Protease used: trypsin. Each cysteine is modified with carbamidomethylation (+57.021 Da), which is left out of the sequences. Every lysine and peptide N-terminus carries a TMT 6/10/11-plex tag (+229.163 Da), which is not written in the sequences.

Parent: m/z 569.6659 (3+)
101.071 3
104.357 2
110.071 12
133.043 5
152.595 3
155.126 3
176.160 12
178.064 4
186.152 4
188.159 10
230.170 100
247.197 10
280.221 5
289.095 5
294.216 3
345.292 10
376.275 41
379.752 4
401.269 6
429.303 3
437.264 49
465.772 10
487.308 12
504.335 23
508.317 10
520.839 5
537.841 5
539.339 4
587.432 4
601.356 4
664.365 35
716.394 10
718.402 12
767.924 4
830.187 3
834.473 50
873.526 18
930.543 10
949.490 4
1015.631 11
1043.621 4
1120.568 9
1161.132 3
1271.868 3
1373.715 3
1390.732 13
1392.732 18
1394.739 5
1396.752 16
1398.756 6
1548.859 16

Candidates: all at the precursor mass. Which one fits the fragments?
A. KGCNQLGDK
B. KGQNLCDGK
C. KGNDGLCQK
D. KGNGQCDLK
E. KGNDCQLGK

Candidate C: KGNDGLCQK.

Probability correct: 99%
Explained peaks: 230.170 tag ion; 834.473 y5; 437.264 b4^2; 376.275 y1; 664.365 y3; 504.335 y2; 873.526 b4; 487.308 y2-NH3; 1015.631 a6; 465.772 b5^2; 930.543 b5; 1120.568 y8; 133.043 immonium C(cam); 289.095 int CQ; 587.432 b1; 949.490 y6; 379.752 b3^2; 1043.621 b6; 294.216 b1^2; 101.071 immonium Q